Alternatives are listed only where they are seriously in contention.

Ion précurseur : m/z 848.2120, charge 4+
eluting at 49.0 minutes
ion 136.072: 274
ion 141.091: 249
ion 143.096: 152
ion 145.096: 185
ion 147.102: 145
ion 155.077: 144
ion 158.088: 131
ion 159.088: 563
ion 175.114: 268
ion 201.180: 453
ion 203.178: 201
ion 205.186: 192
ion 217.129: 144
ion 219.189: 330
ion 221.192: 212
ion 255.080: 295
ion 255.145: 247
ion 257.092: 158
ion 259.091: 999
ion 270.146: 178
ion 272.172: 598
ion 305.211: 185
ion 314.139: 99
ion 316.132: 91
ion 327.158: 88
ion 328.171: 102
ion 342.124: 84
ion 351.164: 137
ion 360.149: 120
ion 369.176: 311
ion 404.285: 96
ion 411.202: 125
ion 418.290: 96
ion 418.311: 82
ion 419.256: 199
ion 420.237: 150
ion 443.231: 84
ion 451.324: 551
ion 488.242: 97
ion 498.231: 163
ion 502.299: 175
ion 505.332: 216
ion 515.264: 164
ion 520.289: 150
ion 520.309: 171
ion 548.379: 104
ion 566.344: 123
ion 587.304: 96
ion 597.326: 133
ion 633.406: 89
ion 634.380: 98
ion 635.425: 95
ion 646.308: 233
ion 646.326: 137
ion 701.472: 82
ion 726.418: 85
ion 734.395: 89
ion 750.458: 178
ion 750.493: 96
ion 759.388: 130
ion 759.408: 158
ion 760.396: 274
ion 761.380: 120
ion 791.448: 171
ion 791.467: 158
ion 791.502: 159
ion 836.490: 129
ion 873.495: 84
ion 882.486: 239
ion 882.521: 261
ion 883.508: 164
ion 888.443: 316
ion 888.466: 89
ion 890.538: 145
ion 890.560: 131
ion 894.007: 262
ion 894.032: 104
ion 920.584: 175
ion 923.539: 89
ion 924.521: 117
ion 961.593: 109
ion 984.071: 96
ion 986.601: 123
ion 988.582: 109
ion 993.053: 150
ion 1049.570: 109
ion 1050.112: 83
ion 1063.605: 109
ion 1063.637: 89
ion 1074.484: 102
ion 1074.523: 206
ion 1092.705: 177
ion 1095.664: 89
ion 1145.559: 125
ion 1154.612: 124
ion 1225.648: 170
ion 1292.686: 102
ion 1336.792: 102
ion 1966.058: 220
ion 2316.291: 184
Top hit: [+304.2054]-NTITGVAYK[+304.2054]DDPTIFAWELMNEPR 99%
Formula: C139[13C]14H237N37[15N]2O45S; Matched intensity: 23%; Backbone bonds with an ion: 15 of 23; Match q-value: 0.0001; Neutral mass: 3388.819 Da; Stretches of unproven order: T4-G5, A7-D10, P12-T13, I14-F15, N21-E22, P23-R24
Fragment annotation:
y2 272.172
y7 888.443
b11++ 894.007
y2-NH3 255.145
y5 646.308
y8 1074.523
b1 419.256
b16 2316.291
b2-H2O 502.299
b2 520.309
y4 515.264
y4-NH3 498.231
b5 791.467
b13++ 993.053
b6 890.538
y6 759.388
b10++ 836.490
y9 1145.559
int(DPT) 314.139
b3 633.406
b6-NH3 873.495

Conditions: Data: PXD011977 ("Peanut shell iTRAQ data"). The origin of the sample is Arachis hypogaea. The sample: run type: fraction series; material: shell; extract: high-pH reversed-phase peptide fraction; itraq channels: mixed treatment conditions. Digestion enzyme: trypsin. Instrument of acquisition: TripleTOF 5600.